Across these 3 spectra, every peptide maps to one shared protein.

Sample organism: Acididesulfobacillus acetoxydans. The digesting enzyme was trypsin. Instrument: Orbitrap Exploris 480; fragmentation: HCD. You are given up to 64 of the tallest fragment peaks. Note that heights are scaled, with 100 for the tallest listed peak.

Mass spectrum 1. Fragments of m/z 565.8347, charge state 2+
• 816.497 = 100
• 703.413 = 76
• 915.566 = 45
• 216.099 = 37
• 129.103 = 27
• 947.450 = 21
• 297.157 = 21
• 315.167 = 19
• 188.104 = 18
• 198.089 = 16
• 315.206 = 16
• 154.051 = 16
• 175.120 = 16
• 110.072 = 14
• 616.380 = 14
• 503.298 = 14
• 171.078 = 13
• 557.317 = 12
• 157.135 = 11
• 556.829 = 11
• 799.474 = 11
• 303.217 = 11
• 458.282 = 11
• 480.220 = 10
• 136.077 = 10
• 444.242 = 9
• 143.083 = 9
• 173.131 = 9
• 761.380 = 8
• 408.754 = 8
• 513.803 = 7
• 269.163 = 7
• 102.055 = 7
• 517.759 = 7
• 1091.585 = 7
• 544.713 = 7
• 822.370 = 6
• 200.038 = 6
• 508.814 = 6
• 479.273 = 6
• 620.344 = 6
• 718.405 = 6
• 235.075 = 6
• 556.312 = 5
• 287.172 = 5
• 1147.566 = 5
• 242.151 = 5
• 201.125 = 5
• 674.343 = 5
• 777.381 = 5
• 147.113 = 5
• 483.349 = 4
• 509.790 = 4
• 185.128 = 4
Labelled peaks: 175.12 y1, 303.22 y2, 503.30 y4, 616.38 y5, 703.41 y6, 816.50 y7, 408.75 y7(2+), 915.57 y8, 458.28 y8(2+), 508.81 y9(2+), 216.10 b2, 315.17 b3, 799.47 y7-NH3, 198.09 b2-H2O, 297.16 b3-H2O, 188.10 a2, 287.17 a3, 556.83 prec-H2O(2+), 557.32 prec-NH3(2+), 157.14 internal LA-CO, 173.13 internal TV-CO, 185.13 internal LA, 201.13 internal TV, 102.06 Imm-E
Candidate peptides:
#1 NTVLSLAEKR, secure

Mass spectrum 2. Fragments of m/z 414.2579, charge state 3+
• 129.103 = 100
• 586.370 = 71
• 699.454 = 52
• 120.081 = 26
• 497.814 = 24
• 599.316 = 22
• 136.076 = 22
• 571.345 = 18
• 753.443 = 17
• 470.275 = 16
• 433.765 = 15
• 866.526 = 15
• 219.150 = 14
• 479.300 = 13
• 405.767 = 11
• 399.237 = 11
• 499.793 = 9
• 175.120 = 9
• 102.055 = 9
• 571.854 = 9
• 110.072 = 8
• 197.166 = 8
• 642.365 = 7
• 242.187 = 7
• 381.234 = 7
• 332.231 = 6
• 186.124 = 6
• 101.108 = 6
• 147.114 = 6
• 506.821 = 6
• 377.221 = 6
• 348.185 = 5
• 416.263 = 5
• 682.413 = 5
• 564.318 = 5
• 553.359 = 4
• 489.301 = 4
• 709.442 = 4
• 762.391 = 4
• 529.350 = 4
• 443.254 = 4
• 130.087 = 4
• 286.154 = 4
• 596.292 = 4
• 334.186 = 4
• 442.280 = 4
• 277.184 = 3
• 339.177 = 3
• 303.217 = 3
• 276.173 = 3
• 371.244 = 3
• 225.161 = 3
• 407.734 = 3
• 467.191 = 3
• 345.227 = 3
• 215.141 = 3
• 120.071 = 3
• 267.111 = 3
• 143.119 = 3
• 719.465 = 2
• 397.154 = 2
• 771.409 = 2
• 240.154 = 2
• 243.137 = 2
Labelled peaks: 175.12 y1, 303.22 y2, 553.36 y4, 277.18 y4(2+), 753.44 y6, 377.22 y6(2+), 866.53 y7, 433.77 y7(2+), 497.81 y8(2+), 571.35 y9(2+), 381.23 y9(3+), 489.30 y8-NH3(2+), 219.15 a2, 101.11 Imm-K, 102.06 Imm-E, 110.07 Imm-H, 120.08 Imm-F
Candidate peptides:
#1 VFKLAEHLKR, secure
Looks chimeric with: KLGLALGR [z=2] - 242.19 b2, 345.23 y3, 416.26 y4, 529.35 y5, 586.37 y6, 699.45 y7

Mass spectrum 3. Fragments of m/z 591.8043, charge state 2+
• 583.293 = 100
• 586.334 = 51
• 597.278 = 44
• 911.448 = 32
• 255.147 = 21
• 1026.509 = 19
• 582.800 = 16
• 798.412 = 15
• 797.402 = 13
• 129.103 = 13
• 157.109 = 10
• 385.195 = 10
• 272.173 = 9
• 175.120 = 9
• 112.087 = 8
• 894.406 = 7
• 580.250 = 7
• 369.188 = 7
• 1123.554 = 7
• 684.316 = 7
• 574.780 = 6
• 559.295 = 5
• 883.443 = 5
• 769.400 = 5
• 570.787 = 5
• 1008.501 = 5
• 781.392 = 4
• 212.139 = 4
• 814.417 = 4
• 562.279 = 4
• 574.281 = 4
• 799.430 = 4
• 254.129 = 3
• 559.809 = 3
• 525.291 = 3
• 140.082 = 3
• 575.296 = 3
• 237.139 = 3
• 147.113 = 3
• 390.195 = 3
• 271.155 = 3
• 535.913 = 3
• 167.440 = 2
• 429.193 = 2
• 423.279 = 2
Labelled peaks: 175.12 y1, 272.17 y2, 586.33 y5, 798.41 y7, 1026.51 y9, 271.16 b2, 385.20 b3, 597.28 b5, 684.32 b6, 797.40 b7, 911.45 b8, 1008.50 b9, 157.11 y1-H2O, 255.15 y2-NH3, 369.19 y3-NH3, 781.39 y7-NH3, 254.13 b2-NH3, 580.25 b5-NH3, 390.20 b7-H2O(2+), 894.41 b8-NH3, 769.40 a7, 883.44 a8, 582.80 prec-H2O(2+), 583.29 prec-NH3(2+), 112.09 Imm-R-NH3
Candidate peptides:
#1 RNNPDSLNPR, secure

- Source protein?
  Branched-chain-amino-acid aminotransferase (ilvE, A0A8S0WG78).

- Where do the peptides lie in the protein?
  VFKLAEHLKR (43-52), RNNPDSLNPR (140-149), NTVLSLAEKR (214-223).

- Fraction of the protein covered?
  The coverage comes to 30 of 292 residues, or 10%.